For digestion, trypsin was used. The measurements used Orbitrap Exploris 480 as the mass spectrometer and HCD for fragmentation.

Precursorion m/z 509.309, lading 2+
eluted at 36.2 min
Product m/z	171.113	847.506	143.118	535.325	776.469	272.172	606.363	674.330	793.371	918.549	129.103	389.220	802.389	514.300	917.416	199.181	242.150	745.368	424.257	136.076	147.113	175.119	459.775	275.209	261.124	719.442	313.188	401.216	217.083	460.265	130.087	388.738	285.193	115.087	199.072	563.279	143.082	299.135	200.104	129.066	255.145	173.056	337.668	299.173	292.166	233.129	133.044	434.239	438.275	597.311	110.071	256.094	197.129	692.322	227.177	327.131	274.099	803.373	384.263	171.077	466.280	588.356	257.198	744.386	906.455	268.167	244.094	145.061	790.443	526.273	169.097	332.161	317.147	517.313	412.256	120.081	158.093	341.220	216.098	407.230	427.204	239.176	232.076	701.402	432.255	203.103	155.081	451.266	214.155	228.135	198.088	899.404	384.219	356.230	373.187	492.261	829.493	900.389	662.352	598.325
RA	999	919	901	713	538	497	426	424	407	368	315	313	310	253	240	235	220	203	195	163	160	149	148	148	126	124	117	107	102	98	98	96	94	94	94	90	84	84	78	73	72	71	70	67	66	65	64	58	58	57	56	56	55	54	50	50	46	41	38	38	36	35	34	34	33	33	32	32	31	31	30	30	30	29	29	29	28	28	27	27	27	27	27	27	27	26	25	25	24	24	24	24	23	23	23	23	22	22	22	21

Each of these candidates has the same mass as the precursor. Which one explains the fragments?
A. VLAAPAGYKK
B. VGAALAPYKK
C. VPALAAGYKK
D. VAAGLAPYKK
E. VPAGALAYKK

D.

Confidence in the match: 99%
Annotated peaks: 115.087 internal-AA-CO | 129.066 internal-AG | 129.103 y1-H2O | 130.087 y1-NH3 | 136.076 imm(Y) | 143.082 internal-AA | 143.118 a2 | 147.113 y1 | 169.097 internal-AP | 171.113 b2 | 200.104 internal-AAG | 214.155 a3 | 233.129 internal-PY-CO | 242.150 b3 | 257.198 y2-H2O | 261.124 internal-PY | 275.209 y2 | 292.166 internal-YK | 299.173 b4 | 313.188 internal-AAGL | 332.161 internal-APY | 384.263 a5 | 388.738 y7++ | 389.220 internal-PYK | 412.256 b5 | 424.257 y8++ | 438.275 y3 | 451.266 y9-NH3++ | 459.775 y9++ | 517.313 y4-H2O | 535.325 y4 | 606.363 y5 | 719.442 y6 | 776.469 y7 | 847.506 y8 | 918.549 y9
Probably co-isolated: LITEEASTR, 2+, precursor 510.27. Ions: 175.119 y1 | 227.177 b2 | 434.239 y4 | 563.279 y5 | 692.322 y6 | 793.371 y7 | 906.455 y8